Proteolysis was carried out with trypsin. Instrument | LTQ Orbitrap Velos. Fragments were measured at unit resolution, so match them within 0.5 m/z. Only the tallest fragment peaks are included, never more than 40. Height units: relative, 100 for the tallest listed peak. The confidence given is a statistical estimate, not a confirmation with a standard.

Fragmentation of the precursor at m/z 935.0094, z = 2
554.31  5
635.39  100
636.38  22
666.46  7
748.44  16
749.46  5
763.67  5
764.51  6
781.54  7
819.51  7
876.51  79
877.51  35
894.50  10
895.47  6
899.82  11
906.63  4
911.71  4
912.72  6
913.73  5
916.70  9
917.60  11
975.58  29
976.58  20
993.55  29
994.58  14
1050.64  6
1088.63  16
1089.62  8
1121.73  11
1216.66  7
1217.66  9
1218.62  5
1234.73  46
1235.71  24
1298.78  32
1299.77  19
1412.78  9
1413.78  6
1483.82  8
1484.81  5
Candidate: SQGIANPILVGAIPFDTR (high, 99%)
Chemical formula: C84H137N23O25 | Share of listed intensity explained: 88% | Bond coverage: 9 of 17 | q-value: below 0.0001 | Precursor neutral mass: 1868.004 Da | Residues the ladder does not order: S1-I4, P7-I8, P14-R18
Annotated peaks: [(635.39, "y5+"), (748.44, "y6+"), (819.51, "y7+"), (876.51, "y8+"), (975.58, "y9+"), (1088.63, "y10+"), (1298.78, "y12+"), (1412.78, "y13+"), (1483.82, "y14+"), (781.54, "b8+"), (894.50, "b9+"), (993.55, "b10+"), (1050.64, "b11+"), (1121.73, "b12+"), (1234.73, "b13+"), (554.31, "b6-NH3+"), (764.51, "b8-NH3+"), (1216.66, "b13-H2O+"), (1217.66, "b13-NH3+"), (636.38, "y5+ M+1"), (749.46, "y6+ M+1"), (877.51, "y8+ M+1"), (895.47, "b9+ M+1"), (994.58, "b10+ M+1"), (1089.62, "y10+ M+1"), (1218.62, "b13-NH3+ M+1"), (1235.71, "b13+ M+1"), (1299.77, "y12+ M+1"), (1413.78, "y13+ M+1"), (1484.81, "y14+ M+1")]